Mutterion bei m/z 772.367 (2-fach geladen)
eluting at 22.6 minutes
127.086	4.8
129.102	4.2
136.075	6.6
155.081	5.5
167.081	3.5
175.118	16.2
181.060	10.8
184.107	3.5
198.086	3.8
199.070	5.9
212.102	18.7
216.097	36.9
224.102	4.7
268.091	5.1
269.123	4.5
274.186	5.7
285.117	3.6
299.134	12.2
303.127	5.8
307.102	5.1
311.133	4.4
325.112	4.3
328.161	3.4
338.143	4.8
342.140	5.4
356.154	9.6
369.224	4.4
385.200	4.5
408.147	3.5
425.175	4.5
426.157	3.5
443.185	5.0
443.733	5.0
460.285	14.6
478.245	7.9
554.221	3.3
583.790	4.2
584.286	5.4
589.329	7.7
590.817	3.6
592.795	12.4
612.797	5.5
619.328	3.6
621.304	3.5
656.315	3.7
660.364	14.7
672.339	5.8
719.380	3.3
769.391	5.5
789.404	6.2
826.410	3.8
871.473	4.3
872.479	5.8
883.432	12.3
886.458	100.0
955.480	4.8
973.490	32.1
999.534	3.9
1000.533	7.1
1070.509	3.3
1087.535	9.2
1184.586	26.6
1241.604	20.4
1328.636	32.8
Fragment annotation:
886.458: y_8
216.097: b_2
1328.636: y_13
973.490: y_9
1184.586: y_11
1241.604: y_12
212.102: int(PN)
175.118: y_1
660.364: y_6
460.285: y_4
592.795: y_11²⁺
299.134: int(PNS)
356.154: int(SGPN)
1087.535: y_10
478.245: y_9-H2O²⁺
589.329: y_5
789.404: y_7
199.070: b_2-NH3
303.127: b_3
274.186: y_2
155.081: int(GP)
612.797: y_12-NH3²⁺
584.286: y_11-NH3²⁺
342.140: b_4-H2O
443.733: y_8²⁺
955.480: y_9-H2O
127.086: int(GP-CO)
269.123: int(GPN)
583.790: y_11-H2O²⁺
198.086: b_2-H2O
656.315: y_13-NH3²⁺
285.117: b_3-H2O
184.107: int(PN-CO)
621.304: y_12²⁺
554.221: b_6-NH3
1070.509: y_10-NH3
ID: SQSGPNSPEAESVVR [90%]
Cleavages seen: 12 of 14
Protein's organism: Phaeodactylum tricornutum
Measured neutral mass: 1542.719 Da
Order taken from the database: S1-Q2, S12-V13

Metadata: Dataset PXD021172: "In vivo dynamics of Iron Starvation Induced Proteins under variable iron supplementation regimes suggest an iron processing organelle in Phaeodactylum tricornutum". The sample was sourced from Phaeodactylum tricornutum. The sample: material: cells. The peptides result from digestion with trypsin. Instrument used: Q Exactive Plus.